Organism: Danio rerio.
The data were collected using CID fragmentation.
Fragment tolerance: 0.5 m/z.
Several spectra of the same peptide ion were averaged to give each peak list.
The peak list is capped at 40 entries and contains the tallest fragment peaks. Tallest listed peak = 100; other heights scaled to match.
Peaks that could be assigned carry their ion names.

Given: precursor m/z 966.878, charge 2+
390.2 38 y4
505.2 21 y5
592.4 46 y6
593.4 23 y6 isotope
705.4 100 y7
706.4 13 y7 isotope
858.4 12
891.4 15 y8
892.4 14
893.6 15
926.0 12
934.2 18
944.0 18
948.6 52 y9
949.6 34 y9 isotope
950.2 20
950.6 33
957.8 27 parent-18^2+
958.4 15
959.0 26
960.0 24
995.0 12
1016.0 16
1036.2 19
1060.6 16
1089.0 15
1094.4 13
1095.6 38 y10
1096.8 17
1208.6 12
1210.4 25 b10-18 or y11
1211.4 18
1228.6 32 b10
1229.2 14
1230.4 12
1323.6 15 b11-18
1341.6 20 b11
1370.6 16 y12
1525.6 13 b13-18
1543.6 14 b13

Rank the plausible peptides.
DGM[+15.9949]DQC[+57.0215]DFGWLSDGSAR, 0.99

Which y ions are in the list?
y4, y5, y6, y7, y8, y9, y10 and y12.

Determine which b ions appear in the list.
b10, b11 and b13.